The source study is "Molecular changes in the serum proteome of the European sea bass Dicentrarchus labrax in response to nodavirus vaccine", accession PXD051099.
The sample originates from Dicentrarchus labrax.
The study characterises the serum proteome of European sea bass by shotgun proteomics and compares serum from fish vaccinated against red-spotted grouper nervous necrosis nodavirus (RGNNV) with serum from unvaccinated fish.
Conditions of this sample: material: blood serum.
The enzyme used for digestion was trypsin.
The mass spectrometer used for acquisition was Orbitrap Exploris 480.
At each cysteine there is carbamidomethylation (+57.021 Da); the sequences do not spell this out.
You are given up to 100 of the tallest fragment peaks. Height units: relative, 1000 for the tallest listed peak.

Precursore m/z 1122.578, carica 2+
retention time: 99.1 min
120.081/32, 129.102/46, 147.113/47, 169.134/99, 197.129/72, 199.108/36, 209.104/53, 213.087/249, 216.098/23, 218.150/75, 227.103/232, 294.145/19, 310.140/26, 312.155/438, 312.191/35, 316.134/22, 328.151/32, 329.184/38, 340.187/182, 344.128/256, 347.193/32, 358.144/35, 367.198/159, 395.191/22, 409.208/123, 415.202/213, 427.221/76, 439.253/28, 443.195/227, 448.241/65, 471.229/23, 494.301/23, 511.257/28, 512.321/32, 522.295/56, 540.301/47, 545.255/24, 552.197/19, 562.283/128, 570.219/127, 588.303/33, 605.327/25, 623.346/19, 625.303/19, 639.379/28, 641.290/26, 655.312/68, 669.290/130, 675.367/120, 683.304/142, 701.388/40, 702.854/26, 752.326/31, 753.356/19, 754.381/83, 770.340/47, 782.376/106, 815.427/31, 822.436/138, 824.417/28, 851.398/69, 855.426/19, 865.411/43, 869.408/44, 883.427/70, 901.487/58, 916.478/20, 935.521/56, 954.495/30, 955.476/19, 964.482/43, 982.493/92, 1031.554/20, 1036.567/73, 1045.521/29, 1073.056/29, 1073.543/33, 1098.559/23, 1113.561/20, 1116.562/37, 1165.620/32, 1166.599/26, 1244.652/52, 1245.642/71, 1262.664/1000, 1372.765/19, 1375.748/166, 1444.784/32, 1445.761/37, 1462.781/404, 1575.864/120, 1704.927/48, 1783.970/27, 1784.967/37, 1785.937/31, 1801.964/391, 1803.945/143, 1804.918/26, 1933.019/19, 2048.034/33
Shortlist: {"VPDMPEISLPETLFLNTEAK": "99%"}
Elemental formula: C101H162N22O33S
Intensity explained: 79%
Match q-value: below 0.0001
Species: Dicentrarchus labrax
Residues the ladder does not order: V1-P2, P5-E6
Matched peaks: 120.081 [F immonium] | 129.102 [y1-H2O] | 147.113 [y1] | 169.134 [a2] | 197.129 [b2] | 199.108 [int(PE-CO)] | 213.087 [int(PD)] | 216.098 [int(NT)] | 218.150 [y2] | 227.103 [int(PE)] | 294.145 [b3-H2O] | 310.140 [int(PET-H2O)] | 312.155 [b3] | 328.151 [int(PET)] | 329.184 [y3-H2O] | 340.187 [int(PEI)] | 344.128 [int(PDM)] | 347.193 [y3] | 358.144 [int(MPE)] | 415.202 [a4] | 427.221 [int(PEIS)] | 443.195 [b4] | 448.241 [y4] | 471.229 [int(MPEI)] | 540.301 [int(PEISL)] | 545.255 [y5-NH3] | 562.283 [y5] | 570.219 [int(PDMPE)] | 588.303 [int(PETLF)] | 669.290 [b6] | 675.367 [y6] | 683.304 [int(PDMPEI)] | 701.388 [int(PETLFL)] | 754.381 [a7] | 782.376 [b7] | 822.436 [y7] | 851.398 [b8-H2O] | 869.408 [b8] | 901.487 [y16++] | 935.521 [y8] | 954.495 [a9] | 964.482 [b9-H2O] | 982.493 [b9] | 1036.567 [y9] | 1165.620 [y10] | 1244.652 [y11-H2O] | 1245.642 [y11-NH3] | 1262.664 [y11] | 1375.748 [y12] | 1445.761 [y13-NH3] | 1462.781 [y13] | 1575.864 [y14] | 1801.964 [y16] | 2048.034 [y18]